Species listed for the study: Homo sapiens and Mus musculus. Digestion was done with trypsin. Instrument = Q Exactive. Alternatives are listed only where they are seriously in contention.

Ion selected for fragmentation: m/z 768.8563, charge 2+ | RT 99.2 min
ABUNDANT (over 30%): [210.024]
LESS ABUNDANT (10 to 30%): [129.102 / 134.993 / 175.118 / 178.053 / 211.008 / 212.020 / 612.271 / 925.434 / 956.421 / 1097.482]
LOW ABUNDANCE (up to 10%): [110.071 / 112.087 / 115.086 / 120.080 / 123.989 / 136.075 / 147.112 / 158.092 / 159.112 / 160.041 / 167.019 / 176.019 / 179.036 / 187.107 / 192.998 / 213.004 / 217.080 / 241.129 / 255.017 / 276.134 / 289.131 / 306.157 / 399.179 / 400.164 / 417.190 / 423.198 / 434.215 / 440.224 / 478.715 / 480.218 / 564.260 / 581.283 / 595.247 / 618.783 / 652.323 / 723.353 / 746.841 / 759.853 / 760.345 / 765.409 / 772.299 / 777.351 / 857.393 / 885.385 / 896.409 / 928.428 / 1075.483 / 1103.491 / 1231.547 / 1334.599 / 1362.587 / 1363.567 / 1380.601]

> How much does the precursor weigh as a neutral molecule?
Taking the proton mass 1.00728 off the m/z and then multiplying by 2 gives 1535.698 Da.

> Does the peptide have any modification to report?
Yes, it bears cyclisation to pyroglutamate on the N-terminus and carbamidomethylation on C7.

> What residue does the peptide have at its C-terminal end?
Arginine, R.

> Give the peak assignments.
175.118: y1
306.157: y2
434.215: y3
581.283: y4
652.323: y5
765.409: y6
925.434: y7
1097.482: y9
440.224: b4
612.271: b6
772.299: b7
885.385: b8
956.421: b9
478.715: b9(2+)
1103.491: b10
1231.547: b11
1362.587: b12
158.092: y1-NH3
289.131: y2-NH3
417.190: y3-NH3
564.260: y4-NH3
618.783: y10-NH3(2+)
423.198: b4-NH3
480.218: b5-NH3
595.247: b6-NH3
857.393: a8
928.428: a9
1334.599: a12
759.853: parent-H2O(2+)
760.345: parent-NH3(2+)
112.087: immonium R-NH3
120.080: immonium F

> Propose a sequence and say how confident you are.
(-17.03)-QATRGDC(+57.02)LAFQMR
Conf.: 99%

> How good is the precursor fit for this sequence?
Calculated m/z: 768.8559; error: +0.5 ppm.